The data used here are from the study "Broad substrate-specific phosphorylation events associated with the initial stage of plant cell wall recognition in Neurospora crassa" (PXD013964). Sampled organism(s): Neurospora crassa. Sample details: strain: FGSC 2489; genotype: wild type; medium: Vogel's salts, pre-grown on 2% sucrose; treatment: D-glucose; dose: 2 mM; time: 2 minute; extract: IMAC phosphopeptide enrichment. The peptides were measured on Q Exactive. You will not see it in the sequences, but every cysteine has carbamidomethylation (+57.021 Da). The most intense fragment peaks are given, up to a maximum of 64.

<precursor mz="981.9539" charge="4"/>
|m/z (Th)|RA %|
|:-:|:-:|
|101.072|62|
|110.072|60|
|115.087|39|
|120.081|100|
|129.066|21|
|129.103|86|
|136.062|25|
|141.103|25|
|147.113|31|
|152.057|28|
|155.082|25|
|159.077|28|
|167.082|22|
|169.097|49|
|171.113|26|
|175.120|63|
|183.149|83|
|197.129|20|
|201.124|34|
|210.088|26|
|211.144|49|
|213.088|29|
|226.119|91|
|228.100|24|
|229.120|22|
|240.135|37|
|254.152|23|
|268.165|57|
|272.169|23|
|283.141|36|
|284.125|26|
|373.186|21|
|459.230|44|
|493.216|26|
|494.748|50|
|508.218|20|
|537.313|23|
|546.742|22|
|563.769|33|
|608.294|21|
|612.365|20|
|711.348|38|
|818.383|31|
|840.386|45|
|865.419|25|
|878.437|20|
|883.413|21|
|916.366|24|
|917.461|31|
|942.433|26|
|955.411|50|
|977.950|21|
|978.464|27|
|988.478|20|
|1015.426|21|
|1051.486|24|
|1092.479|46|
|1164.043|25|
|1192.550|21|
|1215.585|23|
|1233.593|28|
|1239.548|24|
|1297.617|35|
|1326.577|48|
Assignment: SAS[+79.9663]QHPVEVASSAPLGPQFATQQSLSFHDESFNSTR (fairly high, 90%) / S[+79.9663]ASQHPVEVASSAPLGPQFATQQSLSFHDESFNSTR (very low, 5%)
Too few site-determining ions to place the modification firmly.
Modifications: phosphorylation on S3
Molecular formula: C166H251N48O61P
Theoretical neutral mass: 3923.7752 Da
Explained intensity: 74%
Cleavages seen: 16 of 35
Ions assigned for the leading candidate: imm. Q 101.072, imm. H 110.072, imm. F 120.081, internal AP-CO 141.103, internal GP 155.082, b2 159.077, internal AP 169.097, internal VA 171.113, y1 175.120, internal PL-CO 183.149, internal PV 197.129, internal SL 201.124, internal PL 211.144, internal PQ 226.119, b3-H3PO4 228.100, internal VE 229.120, internal PLG 268.165, internal GPQ 283.141, internal PQF 373.186, y4-H2O 459.230, b5-H3PO4 493.216, b10-H3PO4++ 494.748, b9++ 508.218, y9++ 546.742, y6 711.348, b8-H3PO4 818.383, y7 840.386, y23+++ 865.419, b8 916.366, b9-H3PO4 917.461, y16++ 942.433, y8 955.411, y17++ 977.950, y17++ 13C 978.464, b10-H3PO4 988.478, b9 1015.426, y18++ 1051.486, y9 1092.479, y20++ 1164.043, y21++ 1192.550, b13-H3PO4 1233.593, y10 1239.548, y23++ 1297.617, y11 1326.577